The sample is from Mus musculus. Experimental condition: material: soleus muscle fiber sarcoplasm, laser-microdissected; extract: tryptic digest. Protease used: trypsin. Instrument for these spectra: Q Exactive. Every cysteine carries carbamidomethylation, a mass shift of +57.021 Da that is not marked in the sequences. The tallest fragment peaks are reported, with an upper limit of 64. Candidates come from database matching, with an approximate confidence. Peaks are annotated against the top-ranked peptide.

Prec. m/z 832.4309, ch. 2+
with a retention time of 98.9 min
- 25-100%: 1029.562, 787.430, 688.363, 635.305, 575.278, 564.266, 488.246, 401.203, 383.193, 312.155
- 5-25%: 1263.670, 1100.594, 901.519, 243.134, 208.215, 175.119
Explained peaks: y(1)+ +R (175.119); y(4)+ +PSE (488.246); y(5)+ +S (575.278); y(6)+ +I (688.363); y(7)+ +V (787.430); y(9)+ +EL (1029.562); y(10)+ +A (1100.594); y(11)+ +Y (1263.670); b(2)+ +[Formyl]-TI (243.134); b(4)+ +SA (401.203); b(5)+ +Y (564.266); b(6)+ +A (635.305); b(3)-H2O+ (312.155); b(4)-H2O+ (383.193)
Ranked matches:
  [Formyl]-TISAYAELVISPSER (90%)
Modified residues: formylation on the N-terminus
Formula: C73H118N18O26
Theoretical neutral mass: 1662.8465 Da
Explained intensity: 97%
Cleavages seen: 9 of 14
Protein: Titin (Ttn, A2ASS6)
Neutral mass: 1662.847 Da